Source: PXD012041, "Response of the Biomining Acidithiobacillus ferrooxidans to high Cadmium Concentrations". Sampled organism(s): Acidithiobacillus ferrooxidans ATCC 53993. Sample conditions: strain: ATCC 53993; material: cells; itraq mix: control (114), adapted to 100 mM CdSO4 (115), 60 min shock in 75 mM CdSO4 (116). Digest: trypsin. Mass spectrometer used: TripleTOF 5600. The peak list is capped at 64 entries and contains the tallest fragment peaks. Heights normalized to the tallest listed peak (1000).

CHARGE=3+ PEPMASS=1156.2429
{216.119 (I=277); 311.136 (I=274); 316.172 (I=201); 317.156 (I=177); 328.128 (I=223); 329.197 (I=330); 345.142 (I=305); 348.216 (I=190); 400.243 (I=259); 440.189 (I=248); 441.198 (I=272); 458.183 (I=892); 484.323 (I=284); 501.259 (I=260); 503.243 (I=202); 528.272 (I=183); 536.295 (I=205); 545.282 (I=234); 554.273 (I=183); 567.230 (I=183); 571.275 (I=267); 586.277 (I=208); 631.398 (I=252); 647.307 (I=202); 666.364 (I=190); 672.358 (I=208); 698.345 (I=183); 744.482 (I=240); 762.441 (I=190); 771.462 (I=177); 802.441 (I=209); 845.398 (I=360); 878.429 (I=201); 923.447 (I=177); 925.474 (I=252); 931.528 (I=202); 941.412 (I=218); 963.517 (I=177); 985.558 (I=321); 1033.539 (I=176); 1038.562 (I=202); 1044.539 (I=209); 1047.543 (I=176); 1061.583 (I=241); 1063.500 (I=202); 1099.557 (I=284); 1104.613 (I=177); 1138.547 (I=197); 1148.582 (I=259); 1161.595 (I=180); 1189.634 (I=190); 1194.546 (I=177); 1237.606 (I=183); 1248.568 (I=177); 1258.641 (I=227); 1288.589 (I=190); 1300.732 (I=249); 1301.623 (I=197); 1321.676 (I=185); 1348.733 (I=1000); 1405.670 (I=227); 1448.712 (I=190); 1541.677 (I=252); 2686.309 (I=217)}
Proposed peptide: [Acetyl]-ATNEIQESALNNM[Oxidation]GVDK[iTRAQ4plex]TPFAASMLFPLVR
Reliability: low, 60%
Not ruled out: other (low, 40%)
Fragment annotation: b3-H2O = 311.14, int(TNE) = 345.14, b4 = 458.18, y4 = 484.32, b5 = 571.28, y5 = 631.40, y12-NH3²⁺ = 666.36, y6 = 744.48, y18-H2O²⁺ = 1061.58, y10 = 1104.61, y12 = 1348.73